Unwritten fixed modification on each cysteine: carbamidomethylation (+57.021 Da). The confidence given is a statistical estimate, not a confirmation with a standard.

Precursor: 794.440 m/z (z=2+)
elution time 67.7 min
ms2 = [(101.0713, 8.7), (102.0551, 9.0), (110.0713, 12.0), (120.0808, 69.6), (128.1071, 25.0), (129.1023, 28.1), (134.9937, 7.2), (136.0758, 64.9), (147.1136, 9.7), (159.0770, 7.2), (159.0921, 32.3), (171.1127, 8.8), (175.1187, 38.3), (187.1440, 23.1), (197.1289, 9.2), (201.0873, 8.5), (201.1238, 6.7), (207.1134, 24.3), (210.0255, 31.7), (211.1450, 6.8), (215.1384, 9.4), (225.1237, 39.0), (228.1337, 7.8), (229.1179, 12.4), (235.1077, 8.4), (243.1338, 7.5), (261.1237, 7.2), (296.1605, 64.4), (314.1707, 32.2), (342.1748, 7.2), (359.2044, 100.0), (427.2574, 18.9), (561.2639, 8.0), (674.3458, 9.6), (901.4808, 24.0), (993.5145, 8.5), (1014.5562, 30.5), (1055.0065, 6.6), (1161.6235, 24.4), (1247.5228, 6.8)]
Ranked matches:
1) (ac)-LSALFINLISDPSR (99%)
Mods: acetylation on the N-terminus
Elemental formula: C72H118N18O22
Monoisotopic mass: 1586.8668 Da
Explained intensity: 61%
Cleavages seen: 9 of 13
Protein match: Serine/threonine-protein phosphatase 4 regulatory subunit 1 (PPP4R1, Q8TF05)
Protein positions: 292-305
Species: Homo sapiens
Residues whose order the peaks leave open: L1-S2, N7-L8, S10-D11, P12-S13
Annotated peaks: 120.0808 = imm F | 128.1071 = a1 | 159.0770 = int. SA | 175.1187 = y1 | 201.1238 = int. IS | 215.1384 = a2 | 225.1237 = b2-H2O | 228.1337 = int. IN | 243.1338 = b2 | 296.1605 = b3-H2O | 314.1707 = b3 | 342.1748 = y3-NH3 | 359.2044 = y3 | 427.2574 = b4 | 561.2639 = y5 | 674.3458 = y6 | 901.4808 = y8 | 1014.5562 = y9 | 1161.6235 = y10

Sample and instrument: Biological source: Homo sapiens. The sample: material: ejaculated spermatozoa. The digestion used trypsin. Which fragmentation method? HCD.